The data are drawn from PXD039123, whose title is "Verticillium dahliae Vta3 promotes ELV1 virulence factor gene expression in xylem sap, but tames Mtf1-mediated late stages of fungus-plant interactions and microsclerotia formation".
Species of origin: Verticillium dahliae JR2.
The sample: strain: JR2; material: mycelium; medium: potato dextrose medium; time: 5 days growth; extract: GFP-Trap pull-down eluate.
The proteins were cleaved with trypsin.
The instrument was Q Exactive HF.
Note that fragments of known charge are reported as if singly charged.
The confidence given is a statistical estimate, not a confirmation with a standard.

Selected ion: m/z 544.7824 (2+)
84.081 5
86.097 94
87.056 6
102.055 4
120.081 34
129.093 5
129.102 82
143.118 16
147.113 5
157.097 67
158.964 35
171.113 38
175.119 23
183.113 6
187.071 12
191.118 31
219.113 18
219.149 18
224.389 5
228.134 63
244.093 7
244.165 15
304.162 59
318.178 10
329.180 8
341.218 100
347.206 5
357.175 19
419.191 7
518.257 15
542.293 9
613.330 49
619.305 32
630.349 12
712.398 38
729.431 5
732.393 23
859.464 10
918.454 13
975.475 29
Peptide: LGGELTVDER (99%)
Modified residues: none | Chemical formula: C45H77N13O18 | Calculated mass: 1087.5510 Da | Precursor mass error: -0.6 ppm | Matched intensity: 45% | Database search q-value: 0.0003 | Source protein: 14-3-3 domain-containing protein (BJF96_g7438, A0A2J8BWQ1) | Location: 34-43 | Taxon: Verticillium dahliae | Measured neutral mass: 1087.550 Da | Order not fixed by the main ion series: none
Fragment matches: 175.12 is y1+ | 304.16 is y2+ | 419.19 is y3+ | 518.26 is y4+ | 619.31 is y5+ | 732.39 is y6+ | 918.45 is y8+ | 975.48 is y9+ | 171.11 is b2+ | 228.13 is b3+ | 357.18 is b4+ | 143.12 is a2+ | 329.18 is a4+ | 187.07 is internal GE | 244.09 is internal GGE | 86.10 is immonium L/I | 102.06 is immonium E